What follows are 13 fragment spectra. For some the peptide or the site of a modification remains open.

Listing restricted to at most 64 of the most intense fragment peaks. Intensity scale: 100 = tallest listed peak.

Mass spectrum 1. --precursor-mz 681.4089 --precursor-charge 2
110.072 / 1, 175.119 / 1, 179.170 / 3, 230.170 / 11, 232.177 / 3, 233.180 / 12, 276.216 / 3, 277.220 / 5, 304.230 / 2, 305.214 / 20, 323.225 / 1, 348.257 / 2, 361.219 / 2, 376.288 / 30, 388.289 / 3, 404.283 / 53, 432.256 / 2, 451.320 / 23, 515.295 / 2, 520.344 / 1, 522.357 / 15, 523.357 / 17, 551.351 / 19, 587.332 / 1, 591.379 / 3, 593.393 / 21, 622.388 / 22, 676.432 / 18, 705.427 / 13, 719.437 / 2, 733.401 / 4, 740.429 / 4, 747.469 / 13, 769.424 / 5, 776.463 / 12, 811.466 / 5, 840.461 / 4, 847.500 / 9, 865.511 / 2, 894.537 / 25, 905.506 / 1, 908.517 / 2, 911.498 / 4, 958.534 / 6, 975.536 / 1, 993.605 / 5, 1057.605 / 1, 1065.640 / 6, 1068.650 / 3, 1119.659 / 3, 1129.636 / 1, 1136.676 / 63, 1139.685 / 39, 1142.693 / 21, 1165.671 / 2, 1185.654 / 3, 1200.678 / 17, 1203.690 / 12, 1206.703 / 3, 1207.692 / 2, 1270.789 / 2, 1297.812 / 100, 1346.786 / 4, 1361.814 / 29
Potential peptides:
  [TMTpro]-VFAM[Oxidation]AAK[TMTpro] [highly likely, 95%]
Formula: C50[13C]14H106N10[15N]4O15S
Calculated monoisotopic mass: 1360.8034 Da
Precursor error: -0.1 ppm
Matched intensity: 50%
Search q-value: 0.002
From protein: Complement C3 (C3, A0A9F2KVZ1)
Protein's organism: Python bivittatus
Order not fixed by the main ion series: none
Explained peaks:
cleaved tag 305.214
a1 376.288
b1 404.283
y1 451.320
y2 522.357
a2 523.357
b2 551.351
y3 593.393
b3 622.388
y4-CH4SO 676.432
b4-CH4SO 705.427
y4 740.429
y5-CH4SO 747.469
b4 769.424
b5-CH4SO 776.463
y5 811.466
b5 840.461
b6-CH4SO 847.500
y6-CH4SO 894.537
b6 911.498
y6 958.534
prec 1361.814

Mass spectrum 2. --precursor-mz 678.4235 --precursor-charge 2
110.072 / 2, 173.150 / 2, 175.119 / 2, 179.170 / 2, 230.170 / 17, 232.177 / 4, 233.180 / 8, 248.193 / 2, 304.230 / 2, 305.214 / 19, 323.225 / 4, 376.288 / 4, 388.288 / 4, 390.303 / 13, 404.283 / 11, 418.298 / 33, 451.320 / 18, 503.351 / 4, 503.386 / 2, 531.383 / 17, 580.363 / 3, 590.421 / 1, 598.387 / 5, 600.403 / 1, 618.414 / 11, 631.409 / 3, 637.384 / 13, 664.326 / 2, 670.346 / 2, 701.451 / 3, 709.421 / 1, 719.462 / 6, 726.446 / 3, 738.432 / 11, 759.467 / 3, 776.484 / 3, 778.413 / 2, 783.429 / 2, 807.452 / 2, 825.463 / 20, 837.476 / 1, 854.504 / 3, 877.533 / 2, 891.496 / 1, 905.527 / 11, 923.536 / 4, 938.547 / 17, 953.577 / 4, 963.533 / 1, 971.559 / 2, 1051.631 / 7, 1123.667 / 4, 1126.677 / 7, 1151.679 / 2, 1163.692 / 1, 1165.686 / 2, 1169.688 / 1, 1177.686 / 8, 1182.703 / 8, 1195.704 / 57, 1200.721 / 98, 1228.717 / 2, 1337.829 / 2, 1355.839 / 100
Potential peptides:
  [TMTpro]-LLSTGEK[TMTpro] [highly likely, 95%]
Formula: C48[13C]14H108N10[15N]4O18
Calculated monoisotopic mass: 1354.8317 Da
Precursor error: +0.5 ppm
Matched intensity: 50%
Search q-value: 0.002
From protein: Peptidyl-prolyl cis-trans isomerase (PPIA, A0A9F2QTF1)
Protein's organism: Python bivittatus
Order not fixed by the main ion series: none
Explained peaks:
cleaved tag 305.214
a1 390.303
b1 418.298
y1 451.320
a2 503.386
b2 531.383
y2 580.363
a3 590.421
b3-H2O 600.403
b3 618.414
y3 637.384
b4-H2O 701.451
b4 719.462
y4 738.432
b5 776.484
y5-H2O 807.452
y5 825.463
a6 877.533
b6 905.527
y6 938.547
prec 1355.839

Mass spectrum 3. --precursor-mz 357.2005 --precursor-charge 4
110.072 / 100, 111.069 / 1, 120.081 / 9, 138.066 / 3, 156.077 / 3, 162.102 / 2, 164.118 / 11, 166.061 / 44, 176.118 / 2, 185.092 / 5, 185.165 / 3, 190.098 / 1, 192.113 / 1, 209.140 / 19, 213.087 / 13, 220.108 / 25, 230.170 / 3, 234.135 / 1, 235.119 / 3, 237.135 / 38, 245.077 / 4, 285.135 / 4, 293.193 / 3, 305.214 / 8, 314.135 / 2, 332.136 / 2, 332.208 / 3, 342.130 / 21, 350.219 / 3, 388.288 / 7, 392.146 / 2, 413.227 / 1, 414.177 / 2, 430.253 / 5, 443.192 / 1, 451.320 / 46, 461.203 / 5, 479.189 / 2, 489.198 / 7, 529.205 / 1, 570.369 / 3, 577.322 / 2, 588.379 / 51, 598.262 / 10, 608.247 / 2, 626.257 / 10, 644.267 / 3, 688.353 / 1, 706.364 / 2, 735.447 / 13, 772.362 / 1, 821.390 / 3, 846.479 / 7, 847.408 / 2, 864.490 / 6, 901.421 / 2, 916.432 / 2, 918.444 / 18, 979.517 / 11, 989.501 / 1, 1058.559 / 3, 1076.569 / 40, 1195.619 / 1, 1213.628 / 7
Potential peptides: no peptide assigned

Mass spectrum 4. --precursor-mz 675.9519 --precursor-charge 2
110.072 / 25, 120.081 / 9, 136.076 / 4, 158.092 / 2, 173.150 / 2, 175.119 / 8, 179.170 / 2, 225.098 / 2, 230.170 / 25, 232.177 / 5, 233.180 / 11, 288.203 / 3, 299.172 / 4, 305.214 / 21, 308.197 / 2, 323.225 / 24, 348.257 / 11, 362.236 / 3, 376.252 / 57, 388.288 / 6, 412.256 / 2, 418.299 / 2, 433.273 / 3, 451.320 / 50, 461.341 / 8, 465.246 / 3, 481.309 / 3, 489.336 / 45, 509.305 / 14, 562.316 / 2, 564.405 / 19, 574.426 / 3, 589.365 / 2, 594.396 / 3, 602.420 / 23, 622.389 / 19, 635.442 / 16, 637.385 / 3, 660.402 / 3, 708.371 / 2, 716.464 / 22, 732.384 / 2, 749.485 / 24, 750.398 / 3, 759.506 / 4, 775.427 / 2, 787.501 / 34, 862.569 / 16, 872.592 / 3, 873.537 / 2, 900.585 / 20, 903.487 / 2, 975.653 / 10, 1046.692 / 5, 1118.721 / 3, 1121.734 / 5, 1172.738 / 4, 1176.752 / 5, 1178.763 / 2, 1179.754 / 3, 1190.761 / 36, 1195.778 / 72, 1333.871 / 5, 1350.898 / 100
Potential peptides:
  [TMTpro]-AILNALK[TMTpro] [about even, 40%]
  [TMTpro]-AILNLAK[TMTpro] [less likely, 35%]
The order of two neighbouring residues is in doubt.
Explained peaks for the leading candidate:
internal LNA 299.172
cleaved tag 305.214
a1 348.257
b1 376.252
internal ILNA 412.256
y1 451.320
a2 461.341
b2 489.336
y2 564.405
a3 574.426
b3 602.420
y3 635.442
b4 716.464
y4 749.485
a5 759.506
b5 787.501
y5 862.569
a6 872.592
b6 900.585
y6 975.653
prec 1350.898

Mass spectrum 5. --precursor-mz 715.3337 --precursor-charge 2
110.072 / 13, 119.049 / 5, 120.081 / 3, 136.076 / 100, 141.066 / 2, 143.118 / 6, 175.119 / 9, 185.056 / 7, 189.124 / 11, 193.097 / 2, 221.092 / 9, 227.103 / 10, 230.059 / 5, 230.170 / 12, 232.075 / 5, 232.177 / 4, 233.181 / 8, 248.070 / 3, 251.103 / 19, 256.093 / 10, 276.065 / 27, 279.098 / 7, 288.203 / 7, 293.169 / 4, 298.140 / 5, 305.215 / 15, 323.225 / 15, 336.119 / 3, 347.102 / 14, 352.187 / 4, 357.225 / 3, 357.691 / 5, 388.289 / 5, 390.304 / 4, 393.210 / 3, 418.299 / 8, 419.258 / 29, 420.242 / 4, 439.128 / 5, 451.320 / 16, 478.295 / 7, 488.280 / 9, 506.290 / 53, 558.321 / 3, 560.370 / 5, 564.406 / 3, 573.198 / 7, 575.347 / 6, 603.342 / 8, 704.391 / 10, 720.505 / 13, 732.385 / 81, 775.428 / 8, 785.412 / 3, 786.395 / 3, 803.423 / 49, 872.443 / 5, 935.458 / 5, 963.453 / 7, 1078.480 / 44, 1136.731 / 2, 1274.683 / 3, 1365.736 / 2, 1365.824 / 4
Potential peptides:
  [TMTpro]-NSPEAC[Carbamidomethyl]DYGL [highly likely, 95%]
Formula: C54[13C]7H93N13[15N]2O22S
Calculated monoisotopic mass: 1428.6516 Da
Precursor error: +0.9 ppm
Matched intensity: 74%
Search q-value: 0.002
From protein: Glutathione S-transferase omega (GSTO1, A0A9F2WIB7)
Protein's organism: Python bivittatus
Order not fixed by the main ion series: G9-L10
Explained peaks:
immonium Y 136.076
y2 189.124
internal YG-CO 193.097
internal YG 221.092
internal PE 227.103
internal AC[Carbamidomethyl] 232.075
internal C[Carbamidomethyl]D-CO 248.070
internal DY-CO 251.103
internal C[Carbamidomethyl]D 276.065
internal DY 279.098
internal PEA 298.140
cleaved tag 305.215
internal DYG 336.119
internal AC[Carbamidomethyl]D 347.102
y3 352.187
b1 419.258
internal C[Carbamidomethyl]DY 439.128
a2 478.295
b2-H2O 488.280
b2 506.290
internal PEAC[Carbamidomethyl]D 573.198
a3 575.347
b3 603.342
a4 704.391
b4 732.385
a5 775.428
b5-H2O 785.412
b5-NH3 786.395
b5 803.423
a6 935.458
b6 963.453
b7 1078.480

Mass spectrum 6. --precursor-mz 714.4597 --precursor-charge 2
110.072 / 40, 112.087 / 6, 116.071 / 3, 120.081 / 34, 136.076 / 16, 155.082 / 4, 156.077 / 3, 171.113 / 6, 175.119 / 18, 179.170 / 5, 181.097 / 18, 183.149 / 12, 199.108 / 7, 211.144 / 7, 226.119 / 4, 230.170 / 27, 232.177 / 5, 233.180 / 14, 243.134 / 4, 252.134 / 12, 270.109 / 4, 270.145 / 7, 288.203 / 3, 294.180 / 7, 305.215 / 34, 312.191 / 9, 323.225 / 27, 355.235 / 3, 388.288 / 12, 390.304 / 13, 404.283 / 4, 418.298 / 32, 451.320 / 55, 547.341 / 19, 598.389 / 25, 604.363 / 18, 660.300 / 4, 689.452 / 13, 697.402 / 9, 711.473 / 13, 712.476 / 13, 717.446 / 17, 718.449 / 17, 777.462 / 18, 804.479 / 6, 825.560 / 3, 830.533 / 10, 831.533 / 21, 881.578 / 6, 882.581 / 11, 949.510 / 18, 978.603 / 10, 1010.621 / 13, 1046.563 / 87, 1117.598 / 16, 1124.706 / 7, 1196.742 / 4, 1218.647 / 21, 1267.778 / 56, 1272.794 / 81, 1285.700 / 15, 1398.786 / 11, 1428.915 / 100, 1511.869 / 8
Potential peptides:
  [TMTpro]-LEGILFK[TMTpro] [less likely, 30%]
  [TMTpro]-LEGLLFK[TMTpro] [less likely, 30%]
  [TMTpro]-LEGLIFK[TMTpro] [less likely, 30%]
These differ only by I and L, which have the same mass.
Explained peaks for the leading candidate:
immonium F 120.081
cleaved tag 305.215
a1 390.304
b1 418.298
y1 451.320
b2 547.341
y2 598.389
b3 604.363
a4 689.452
y3 711.473
b4 717.446
b5 830.533
y5 881.578
y6 1010.621

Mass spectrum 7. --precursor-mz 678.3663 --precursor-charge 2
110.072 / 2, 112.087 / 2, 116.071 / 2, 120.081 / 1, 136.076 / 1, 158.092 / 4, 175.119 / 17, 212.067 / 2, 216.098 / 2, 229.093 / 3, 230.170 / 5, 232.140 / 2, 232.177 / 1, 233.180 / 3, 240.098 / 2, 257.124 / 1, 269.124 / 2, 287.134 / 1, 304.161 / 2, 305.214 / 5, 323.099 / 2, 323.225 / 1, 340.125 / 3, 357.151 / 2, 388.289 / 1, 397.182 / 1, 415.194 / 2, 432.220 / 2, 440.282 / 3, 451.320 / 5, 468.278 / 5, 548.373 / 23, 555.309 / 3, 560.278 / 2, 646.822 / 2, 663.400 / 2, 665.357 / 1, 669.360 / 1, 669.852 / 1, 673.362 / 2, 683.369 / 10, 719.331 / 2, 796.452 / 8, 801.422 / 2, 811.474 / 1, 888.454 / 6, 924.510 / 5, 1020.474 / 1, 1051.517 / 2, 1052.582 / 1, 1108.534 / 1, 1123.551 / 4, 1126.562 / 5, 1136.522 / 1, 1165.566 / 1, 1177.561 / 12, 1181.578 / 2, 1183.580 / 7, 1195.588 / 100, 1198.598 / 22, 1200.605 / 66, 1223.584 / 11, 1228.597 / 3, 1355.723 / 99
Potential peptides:
  [TMTpro]-YSQLQQER [almost certain, 98%]
Formula: C52[13C]7H95N15[15N]2O19
Calculated monoisotopic mass: 1354.7166 Da
Precursor error: +1.1 ppm
Matched intensity: 37%
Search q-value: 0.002
From protein: Golgi integral membrane protein 4-like (LOC103062938, A0A9F5IFR2)
Protein's organism: Python bivittatus
Order not fixed by the main ion series: none
Explained peaks:
immonium R-NH3 112.087
immonium Y 136.076
y1-NH3 158.092
y1 175.119
y2-NH3 287.134
y2 304.161
cleaved tag 305.214
y3-NH3 415.194
y3 432.220
a1 440.282
b1 468.278
b2 555.309
y4 560.278
b3-H2O 665.357
prec-H2O++ 669.360
prec-NH3++ 669.852
y5 673.362
b3 683.369
b4 796.452
y6 801.422
y7 888.454
b5 924.510
prec 1355.723

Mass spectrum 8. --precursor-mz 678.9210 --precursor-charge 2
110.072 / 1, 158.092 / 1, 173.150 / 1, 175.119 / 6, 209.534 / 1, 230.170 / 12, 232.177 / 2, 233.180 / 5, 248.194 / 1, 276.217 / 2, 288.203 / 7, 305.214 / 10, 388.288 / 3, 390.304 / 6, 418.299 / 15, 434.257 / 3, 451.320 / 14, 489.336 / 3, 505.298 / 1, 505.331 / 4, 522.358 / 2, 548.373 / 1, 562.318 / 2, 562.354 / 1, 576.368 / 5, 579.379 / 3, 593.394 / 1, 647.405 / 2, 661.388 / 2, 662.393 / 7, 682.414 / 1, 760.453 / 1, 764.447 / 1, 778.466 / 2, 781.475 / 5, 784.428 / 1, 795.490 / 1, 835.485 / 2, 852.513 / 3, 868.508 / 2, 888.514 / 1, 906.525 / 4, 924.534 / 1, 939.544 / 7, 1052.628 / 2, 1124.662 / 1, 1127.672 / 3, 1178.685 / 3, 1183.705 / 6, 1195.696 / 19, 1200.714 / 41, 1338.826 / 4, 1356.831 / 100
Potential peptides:
  [TMTpro]-LSATTQK[TMTpro] [highly likely, 85%]
Formula: C47[13C]14H107N11[15N]4O18
Calculated monoisotopic mass: 1355.8270 Da
Precursor error: +0.4 ppm
Matched intensity: 55%
Order not fixed by the main ion series: none
Explained peaks:
cleaved tag 305.214
a1 390.304
b1 418.299
y1 451.320
b2 505.331
a3 548.373
y2-NH3 562.354
b3 576.368
y2 579.379
b5-H2O 760.453
y4-NH3 764.447
b5 778.466
y4 781.475
y5-NH3 835.485
y5 852.513
b6-H2O 888.514
b6 906.525
y6 939.544
prec 1356.831

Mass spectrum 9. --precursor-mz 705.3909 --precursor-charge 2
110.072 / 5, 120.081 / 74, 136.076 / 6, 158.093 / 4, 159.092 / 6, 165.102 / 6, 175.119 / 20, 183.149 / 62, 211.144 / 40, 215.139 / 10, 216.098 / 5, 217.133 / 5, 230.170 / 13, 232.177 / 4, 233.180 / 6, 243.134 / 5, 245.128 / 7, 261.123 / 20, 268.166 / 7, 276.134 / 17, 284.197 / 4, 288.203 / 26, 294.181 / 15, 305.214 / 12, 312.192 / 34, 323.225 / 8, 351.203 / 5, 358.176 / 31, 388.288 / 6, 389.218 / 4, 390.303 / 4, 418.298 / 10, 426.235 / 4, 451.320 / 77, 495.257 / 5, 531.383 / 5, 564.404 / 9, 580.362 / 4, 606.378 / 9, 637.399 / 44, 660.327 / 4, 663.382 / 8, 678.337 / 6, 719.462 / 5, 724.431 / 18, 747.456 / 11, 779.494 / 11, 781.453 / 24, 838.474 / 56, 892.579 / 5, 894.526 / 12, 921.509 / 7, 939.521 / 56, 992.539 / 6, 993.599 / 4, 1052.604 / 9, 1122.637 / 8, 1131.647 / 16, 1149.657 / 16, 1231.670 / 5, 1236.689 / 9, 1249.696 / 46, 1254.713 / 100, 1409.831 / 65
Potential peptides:
  [Acetyl]-AFPLTGGSWK[TMTpro] [almost certain, 99%]
Formula: C61[13C]7H101N13[15N]2O17
Calculated monoisotopic mass: 1408.7675 Da
Precursor error: -0.2 ppm
Matched intensity: 46%
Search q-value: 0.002
From protein: Phosphorylase b kinase regulatory subunit (PHKB, A0A9F5IJG8)
Protein's organism: Python bivittatus
Order not fixed by the main ion series: A1-F2
Explained peaks:
immonium F 120.081
immonium W 159.092
internal TGG 216.098
b2 261.123
internal PLT-H2O 294.181
cleaved tag 305.214
internal PLT 312.192
b3 358.176
internal PLTGG 426.235
y1 451.320
y2 637.399
y3 724.431
y4 781.453
y5 838.474
y6-H2O 921.509
y6 939.521
y7 1052.604
y8-H2O 1131.647
y8 1149.657

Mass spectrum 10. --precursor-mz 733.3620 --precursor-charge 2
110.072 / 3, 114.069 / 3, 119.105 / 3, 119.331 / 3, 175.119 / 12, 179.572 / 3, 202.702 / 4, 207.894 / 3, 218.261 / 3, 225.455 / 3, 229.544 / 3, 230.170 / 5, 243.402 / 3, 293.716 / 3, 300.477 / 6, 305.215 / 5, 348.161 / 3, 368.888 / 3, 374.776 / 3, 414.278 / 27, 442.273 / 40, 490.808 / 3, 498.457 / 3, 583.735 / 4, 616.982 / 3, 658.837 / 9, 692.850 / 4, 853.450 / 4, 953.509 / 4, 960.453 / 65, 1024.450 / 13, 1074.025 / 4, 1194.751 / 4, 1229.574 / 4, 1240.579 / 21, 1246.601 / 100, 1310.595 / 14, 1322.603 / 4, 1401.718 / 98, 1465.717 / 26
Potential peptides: unidentified

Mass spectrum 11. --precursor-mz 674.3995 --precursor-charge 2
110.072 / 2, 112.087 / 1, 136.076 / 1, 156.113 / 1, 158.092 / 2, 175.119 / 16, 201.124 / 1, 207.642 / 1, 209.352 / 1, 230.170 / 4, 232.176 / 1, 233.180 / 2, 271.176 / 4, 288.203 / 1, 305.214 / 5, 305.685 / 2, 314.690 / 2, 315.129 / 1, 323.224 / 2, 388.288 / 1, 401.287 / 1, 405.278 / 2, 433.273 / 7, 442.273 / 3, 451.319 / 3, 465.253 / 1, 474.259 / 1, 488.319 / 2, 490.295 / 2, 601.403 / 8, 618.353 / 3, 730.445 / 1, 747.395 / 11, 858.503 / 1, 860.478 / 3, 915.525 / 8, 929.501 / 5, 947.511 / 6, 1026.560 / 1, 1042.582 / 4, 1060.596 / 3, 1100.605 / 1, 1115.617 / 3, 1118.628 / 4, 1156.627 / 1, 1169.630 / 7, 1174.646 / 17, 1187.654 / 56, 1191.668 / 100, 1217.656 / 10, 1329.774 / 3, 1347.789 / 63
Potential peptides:
  [TMTpro]-QGQELSLIR [almost certain, 99%]
Formula: C52[13C]7H103N15[15N]2O18
Calculated monoisotopic mass: 1346.7843 Da
Precursor error: +0.1 ppm
Matched intensity: 41%
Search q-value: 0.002
From protein: UBX domain-containing protein 1 isoform X1 (UBXN1, A0A9F2RAB9)
Protein's organism: Python bivittatus
Order not fixed by the main ion series: none
Explained peaks:
immonium R-NH3 112.087
y1-NH3 158.092
y1 175.119
y2-NH3 271.176
y2 288.203
cleaved tag 305.214
internal GQE 315.129
y3 401.287
a1 405.278
b1 433.273
y4 488.319
b2 490.295
y5 601.403
b3 618.353
y6 730.445
b4 747.395
y7 858.503
b5 860.478
y8 915.525
b6-H2O 929.501
b6 947.511
b7-H2O 1042.582
b7 1060.596
prec 1347.789

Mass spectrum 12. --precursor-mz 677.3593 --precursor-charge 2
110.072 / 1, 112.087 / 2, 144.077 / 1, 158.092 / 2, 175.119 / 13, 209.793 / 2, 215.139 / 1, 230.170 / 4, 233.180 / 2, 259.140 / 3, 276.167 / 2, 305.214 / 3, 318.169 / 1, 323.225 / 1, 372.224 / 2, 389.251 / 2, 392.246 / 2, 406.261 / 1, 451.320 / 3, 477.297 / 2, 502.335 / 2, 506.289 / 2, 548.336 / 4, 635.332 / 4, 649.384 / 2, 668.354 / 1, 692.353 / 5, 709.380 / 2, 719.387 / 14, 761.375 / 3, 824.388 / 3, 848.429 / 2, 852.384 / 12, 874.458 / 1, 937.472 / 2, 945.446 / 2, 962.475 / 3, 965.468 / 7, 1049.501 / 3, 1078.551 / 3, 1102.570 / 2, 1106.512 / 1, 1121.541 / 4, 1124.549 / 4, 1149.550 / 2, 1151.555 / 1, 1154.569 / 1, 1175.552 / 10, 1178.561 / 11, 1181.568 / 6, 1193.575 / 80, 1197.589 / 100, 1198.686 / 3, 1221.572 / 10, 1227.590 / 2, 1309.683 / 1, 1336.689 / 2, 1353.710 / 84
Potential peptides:
  [TMTpro]-SNEGC[Carbamidomethyl]IITR [almost certain, 99%]
Formula: C49[13C]7H97N15[15N]2O19S
Calculated monoisotopic mass: 1352.7043 Da
Precursor error: -0.2 ppm
Matched intensity: 39%
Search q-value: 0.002
From protein: Acid ceramidase (ASAH1, A0A9F2QUZ0)
Protein's organism: Python bivittatus
Order not fixed by the main ion series: none
Explained peaks:
immonium R-NH3 112.087
y1-NH3 158.092
y1 175.119
y2-NH3 259.140
y2 276.167
cleaved tag 305.214
y3-NH3 372.224
y3 389.251
b1 392.246
y4 502.335
b2 506.289
b3 635.332
prec-H2O++ 668.354
b4 692.353
y6 719.387
a5 824.388
y7 848.429
b5 852.384
a6 937.472
y8-NH3 945.446
y8 962.475
b6 965.468
b7 1078.551
prec 1353.710

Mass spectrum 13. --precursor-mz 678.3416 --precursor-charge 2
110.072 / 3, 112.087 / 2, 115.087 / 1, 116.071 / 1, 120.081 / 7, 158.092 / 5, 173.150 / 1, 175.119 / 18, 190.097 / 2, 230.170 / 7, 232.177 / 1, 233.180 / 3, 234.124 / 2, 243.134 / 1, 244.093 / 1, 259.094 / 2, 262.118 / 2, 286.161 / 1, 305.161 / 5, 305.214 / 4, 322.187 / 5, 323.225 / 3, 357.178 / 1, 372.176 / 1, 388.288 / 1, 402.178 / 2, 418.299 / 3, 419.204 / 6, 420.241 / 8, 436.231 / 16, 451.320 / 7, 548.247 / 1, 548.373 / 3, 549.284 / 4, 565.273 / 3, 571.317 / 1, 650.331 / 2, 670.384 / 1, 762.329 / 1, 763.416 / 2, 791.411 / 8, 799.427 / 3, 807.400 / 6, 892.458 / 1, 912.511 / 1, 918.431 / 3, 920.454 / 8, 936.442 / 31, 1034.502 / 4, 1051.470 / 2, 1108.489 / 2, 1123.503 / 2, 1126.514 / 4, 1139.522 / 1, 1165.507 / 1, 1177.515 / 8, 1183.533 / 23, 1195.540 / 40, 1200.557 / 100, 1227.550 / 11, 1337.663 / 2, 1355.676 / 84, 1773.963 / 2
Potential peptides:
  [TMTpro]-DEEIENFR [highly likely, 95%]
Formula: C52[13C]7H91N13[15N]2O21
Calculated monoisotopic mass: 1354.6689 Da
Precursor error: -0.2 ppm
Matched intensity: 48%
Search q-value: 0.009
From protein: Myosin heavy chain, cardiac muscle isoform isoform X3 (LOC103050634, A0A9F2QWV4)
Protein's organism: Python bivittatus
Order not fixed by the main ion series: E3-I4
Explained peaks:
immonium R-NH3 112.087
immonium F 120.081
y1-NH3 158.092
y1 175.119
y2-NH3 305.161
cleaved tag 305.214
y2 322.187
internal IEN 357.178
internal EEI 372.176
y3-NH3 419.204
b1 420.241
y3 436.231
y4-NH3 548.247
b2 549.284
y4 565.273
a3 650.331
a4 763.416
b4 791.411
y6 807.400
a5 892.458
y7-H2O 918.431
b5 920.454
y7 936.442
b6 1034.502
prec 1355.676

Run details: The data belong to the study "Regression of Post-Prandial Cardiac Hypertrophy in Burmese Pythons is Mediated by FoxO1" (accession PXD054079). The sample originates from Python bivittatus. The peptides come from proteins digested with trypsin. These spectra were measured on Q Exactive HF-X. Note that fragments of known charge are reported as if singly charged.